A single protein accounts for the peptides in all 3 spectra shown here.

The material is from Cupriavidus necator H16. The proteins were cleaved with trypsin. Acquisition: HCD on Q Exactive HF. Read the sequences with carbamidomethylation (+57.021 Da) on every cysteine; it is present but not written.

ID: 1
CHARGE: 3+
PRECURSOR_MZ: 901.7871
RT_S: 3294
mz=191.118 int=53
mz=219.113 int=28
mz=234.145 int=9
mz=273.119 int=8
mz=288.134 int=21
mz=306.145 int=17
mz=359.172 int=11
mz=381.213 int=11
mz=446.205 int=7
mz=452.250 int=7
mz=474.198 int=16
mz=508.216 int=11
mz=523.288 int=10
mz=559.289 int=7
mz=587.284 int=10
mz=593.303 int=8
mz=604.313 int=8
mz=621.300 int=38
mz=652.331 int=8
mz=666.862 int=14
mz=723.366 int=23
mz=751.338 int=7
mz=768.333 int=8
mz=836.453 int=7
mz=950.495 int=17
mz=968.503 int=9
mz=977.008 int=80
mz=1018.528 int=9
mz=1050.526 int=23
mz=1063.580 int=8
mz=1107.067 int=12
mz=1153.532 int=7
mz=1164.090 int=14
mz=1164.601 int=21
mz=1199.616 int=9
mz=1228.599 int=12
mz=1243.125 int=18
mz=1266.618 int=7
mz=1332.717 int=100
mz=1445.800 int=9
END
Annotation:
mz,ion
191.118,a2
219.113,b2
234.145,y2
273.119,int SAN
288.134,b3-H2O
306.145,b3
359.172,b4-H2O
381.213,y3
446.205,int ANLM(+15.99)
452.250,y4
474.198,b5-NH3
508.216,int PGTDH
523.288,y5
587.284,b6-NH3
604.313,b6
621.300,int PGTDHL
652.331,y6
666.862,y13++
723.366,y7
751.338,b7
836.453,y8
950.495,y9
968.503,y19-NH3++
977.008,y19++
1018.528,y20-CH4SO++
1050.526,y20++
1063.580,y10
1107.067,y21++
1164.090,y22++
1164.601,y22++ 13C
1199.616,y23++
1243.125,y24++
1332.717,y13
1445.800,y14
Best candidate: AFSANLM(+15.99)PGTDHLPATLNIAEAAFSK
Confidence: almost certain

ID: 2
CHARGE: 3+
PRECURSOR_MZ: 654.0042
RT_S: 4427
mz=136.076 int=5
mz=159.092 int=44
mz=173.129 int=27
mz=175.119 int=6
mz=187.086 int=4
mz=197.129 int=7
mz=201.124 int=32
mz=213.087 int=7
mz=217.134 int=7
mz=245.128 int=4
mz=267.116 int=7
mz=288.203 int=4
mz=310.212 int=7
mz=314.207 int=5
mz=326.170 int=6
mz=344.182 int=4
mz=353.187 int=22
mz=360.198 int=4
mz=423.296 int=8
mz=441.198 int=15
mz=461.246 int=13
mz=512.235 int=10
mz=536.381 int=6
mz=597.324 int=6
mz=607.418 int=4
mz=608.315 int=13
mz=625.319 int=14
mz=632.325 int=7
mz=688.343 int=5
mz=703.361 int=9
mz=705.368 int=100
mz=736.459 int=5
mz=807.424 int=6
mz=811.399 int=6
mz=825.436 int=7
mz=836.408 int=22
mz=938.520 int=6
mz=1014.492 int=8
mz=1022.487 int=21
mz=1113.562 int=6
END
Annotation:
mz,ion
159.092,Imm-W
173.129,a2
175.119,y1
201.124,b2
213.087,int PD
217.134,int PF-CO
245.128,int PF
310.212,int VIP
314.207,b3
326.170,int IPD
344.182,y6-H2O++
353.187,y6++
360.198,y3
441.198,int PDLD
461.246,y4
512.235,int PDLDA
608.315,y5
625.319,int PDLDAL
688.343,y6-NH3
705.368,y6
807.424,b8-H2O
825.436,b8
836.408,y7
938.520,b9
1022.487,y8
Best candidate: TVIPDLDALWMPFTANR
Confidence: almost certain

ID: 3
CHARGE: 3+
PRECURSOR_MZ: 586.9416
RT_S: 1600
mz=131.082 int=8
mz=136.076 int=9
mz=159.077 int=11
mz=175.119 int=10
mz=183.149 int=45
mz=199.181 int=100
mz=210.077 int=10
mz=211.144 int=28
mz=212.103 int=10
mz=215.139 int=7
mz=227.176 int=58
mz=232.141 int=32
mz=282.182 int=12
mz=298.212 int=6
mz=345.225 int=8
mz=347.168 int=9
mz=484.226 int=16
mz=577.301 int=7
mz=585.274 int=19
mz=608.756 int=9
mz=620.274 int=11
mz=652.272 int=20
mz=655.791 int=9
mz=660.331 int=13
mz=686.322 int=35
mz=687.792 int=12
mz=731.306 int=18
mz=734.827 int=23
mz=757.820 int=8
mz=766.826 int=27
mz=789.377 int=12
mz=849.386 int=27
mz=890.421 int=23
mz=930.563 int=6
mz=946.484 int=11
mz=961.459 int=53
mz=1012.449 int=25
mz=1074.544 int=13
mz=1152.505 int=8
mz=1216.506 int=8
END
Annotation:
mz,ion
131.082,int AS-CO
136.076,Imm-Y
159.077,int AS
175.119,y1
199.181,a2
227.176,b2
232.141,y2
298.212,b3
347.168,y3
484.226,y4
585.274,y5
608.756,y10++
620.274,y11-CH4SO++
652.272,y11++
655.791,y12-CH4SO++
686.322,y6
687.792,y12++
731.306,y13++
734.827,y14-CH4SO++
757.820,y14-H2O++
766.826,y14++
849.386,y7
1012.449,y8
1152.505,y10-CH4SO
1216.506,y10
Best candidate: LLASASGM(+15.99)YYTTHDGR
Confidence: almost certain

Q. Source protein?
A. Aspartate aminotransferase family protein (aptA, Q0KEZ8).

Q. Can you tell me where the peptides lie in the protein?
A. TVIPDLDALWMPFTANR (6-22), LLASASGMYYTTHDGR (30-45), AFSANLMPGTDHLPATLNIAEAAFSK (166-191).

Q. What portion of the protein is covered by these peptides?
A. Out of 443 residues, 59; that is 13%.